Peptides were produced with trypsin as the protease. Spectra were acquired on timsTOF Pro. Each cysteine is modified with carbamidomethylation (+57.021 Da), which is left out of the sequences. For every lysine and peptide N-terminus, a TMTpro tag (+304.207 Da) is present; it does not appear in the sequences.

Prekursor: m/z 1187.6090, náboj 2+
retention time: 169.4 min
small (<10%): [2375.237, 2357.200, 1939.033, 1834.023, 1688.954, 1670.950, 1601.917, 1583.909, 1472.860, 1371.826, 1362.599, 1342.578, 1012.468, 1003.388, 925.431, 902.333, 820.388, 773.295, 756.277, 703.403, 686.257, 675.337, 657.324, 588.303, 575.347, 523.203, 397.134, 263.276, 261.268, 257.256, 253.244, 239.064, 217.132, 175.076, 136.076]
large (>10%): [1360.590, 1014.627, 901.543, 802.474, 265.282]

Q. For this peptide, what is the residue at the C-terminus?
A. Aspartate, i.e. D.

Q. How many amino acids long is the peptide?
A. A total of 19 residues.

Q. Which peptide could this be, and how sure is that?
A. GNVQVVIPFLTESYSSSQD (99%)

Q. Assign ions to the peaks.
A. 136.076 immonium Y, 523.203 y5+, 575.347 b3+, 588.303 internal PFLTE, 675.337 internal PFLTES, 686.257 y6+, 703.403 b4+, 756.277 y7-NH3+, 773.295 y7+, 802.474 b5+, 901.543 b6+, 902.333 y8+, 1003.388 y9+, 1014.627 b7+, 1342.578 y12-H2O+, 1360.590 y12+, 1371.826 b10+, 1472.860 b11+, 1583.909 b12-H2O+, 1601.917 b12+, 1670.950 b13-H2O+, 1688.954 b13+, 1834.023 b14-H2O+, 1939.033 b15+